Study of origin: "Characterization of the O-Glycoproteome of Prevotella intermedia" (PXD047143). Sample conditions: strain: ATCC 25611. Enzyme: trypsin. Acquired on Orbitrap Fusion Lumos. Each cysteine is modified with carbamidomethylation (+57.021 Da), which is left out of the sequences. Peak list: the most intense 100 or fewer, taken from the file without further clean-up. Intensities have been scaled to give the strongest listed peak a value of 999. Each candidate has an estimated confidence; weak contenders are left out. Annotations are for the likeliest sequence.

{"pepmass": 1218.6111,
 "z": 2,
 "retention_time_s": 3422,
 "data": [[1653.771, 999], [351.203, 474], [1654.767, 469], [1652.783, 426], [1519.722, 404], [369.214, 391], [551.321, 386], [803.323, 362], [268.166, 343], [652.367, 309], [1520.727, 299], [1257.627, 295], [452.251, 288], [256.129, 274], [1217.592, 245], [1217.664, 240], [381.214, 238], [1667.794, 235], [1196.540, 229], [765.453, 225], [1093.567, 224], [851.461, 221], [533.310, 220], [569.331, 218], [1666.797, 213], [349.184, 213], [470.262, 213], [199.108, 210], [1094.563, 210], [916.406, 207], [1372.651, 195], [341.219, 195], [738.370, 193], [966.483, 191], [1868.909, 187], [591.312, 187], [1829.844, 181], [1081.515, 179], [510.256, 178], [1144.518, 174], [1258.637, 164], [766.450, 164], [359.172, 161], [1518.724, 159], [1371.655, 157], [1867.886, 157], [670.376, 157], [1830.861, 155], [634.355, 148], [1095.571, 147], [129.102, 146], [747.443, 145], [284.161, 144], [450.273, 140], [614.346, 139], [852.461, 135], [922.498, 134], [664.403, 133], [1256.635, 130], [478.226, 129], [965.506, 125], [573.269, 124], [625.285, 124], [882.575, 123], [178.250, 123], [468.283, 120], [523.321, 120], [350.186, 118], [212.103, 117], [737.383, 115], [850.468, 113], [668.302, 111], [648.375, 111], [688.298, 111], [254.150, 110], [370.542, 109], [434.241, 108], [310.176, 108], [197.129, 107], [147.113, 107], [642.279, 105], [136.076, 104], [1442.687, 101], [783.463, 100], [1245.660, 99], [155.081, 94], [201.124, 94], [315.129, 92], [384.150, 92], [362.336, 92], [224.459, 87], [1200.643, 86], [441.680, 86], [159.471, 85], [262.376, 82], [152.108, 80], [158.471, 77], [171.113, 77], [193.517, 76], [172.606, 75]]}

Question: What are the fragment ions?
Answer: 147.113 y1+ | 310.176 y2+ | 381.214 y3+ | 510.256 y4+ | 625.285 y5+ | 738.370 y6+ | 851.461 y7+ | 966.483 y8+ | 1081.515 y9+ | 1196.540 y10+ | 1442.687 y12+ | 1653.771 y14+ | 1867.886 y16+ | 199.108 b2+ | 256.129 b3+ | 369.214 b4+ | 470.262 b5+ | 569.331 b6+ | 670.376 b7+ | 783.463 b8+ | 129.102 y1-H2O+ | 351.203 b4-H2O+ | 452.251 b5-H2O+ | 551.321 b6-H2O+ | 652.367 b7-H2O+ | 765.453 b8-H2O+ | 171.113 a2+ | 341.219 a4+ | 155.081 internal-PG | 201.124 internal-TV | 212.103 internal-PN | 268.166 internal-PGL | 359.172 internal-PNF | 468.283 internal-PGLTV | 573.269 internal-PNFVD | 688.298 internal-PNFVDD | 136.076 imm(Y) | 766.450 b8-H2O+ iso1 | 852.461 y7+ iso1 | 1654.767 y14+ iso1

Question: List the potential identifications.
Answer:
* TPGLTVTLPNFVDDDIIN(+0.98)EAYK (prob. 99%)